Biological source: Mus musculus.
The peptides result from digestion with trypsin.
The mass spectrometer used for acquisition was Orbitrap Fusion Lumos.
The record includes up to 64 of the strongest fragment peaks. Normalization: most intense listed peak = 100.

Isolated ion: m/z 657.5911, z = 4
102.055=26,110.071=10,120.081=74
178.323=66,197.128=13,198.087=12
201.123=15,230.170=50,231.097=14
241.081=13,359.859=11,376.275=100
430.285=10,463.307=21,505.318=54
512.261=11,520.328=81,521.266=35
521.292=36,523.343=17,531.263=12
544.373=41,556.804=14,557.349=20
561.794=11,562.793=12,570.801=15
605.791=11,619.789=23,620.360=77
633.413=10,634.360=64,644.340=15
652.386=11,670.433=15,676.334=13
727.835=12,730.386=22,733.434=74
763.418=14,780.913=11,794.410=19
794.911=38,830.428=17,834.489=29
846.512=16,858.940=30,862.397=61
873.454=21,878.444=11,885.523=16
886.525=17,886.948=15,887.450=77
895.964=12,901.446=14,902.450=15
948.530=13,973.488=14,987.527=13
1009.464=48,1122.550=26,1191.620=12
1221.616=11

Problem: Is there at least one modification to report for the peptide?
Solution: Yes. To report: a TMT 6/10/11-plex tag on the N-terminus, methylthio (MMTS) blocking on C10 and a TMT 6/10/11-plex tag on K19.

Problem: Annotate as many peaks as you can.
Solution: 376.275 is y1+ +K[TMT6plex], 505.318 is y2+ +E, 634.360 is y3+ +E, 846.512 is y5+ +IV, 521.292 is b2+ +[TMT6plex]-YQ, 620.360 is b3+ +V, 834.489 is b5+ +IT, 948.530 is b6+ +N, 102.055 is imm E, 230.170 is intact tag

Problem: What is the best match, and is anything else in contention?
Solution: [TMT6plex]-YQVITNGGQC[Methylthio]EAELIVEEK[TMT6plex] - 0.99
Looks chimeric with: [TMT6plex]-DVILTNLAEQLQNNR (3+, m/z 657.37): 531.263 is y4+, 557.349 is b3+, 670.433 is b4+, 885.523 is b6+, 901.446 is y7+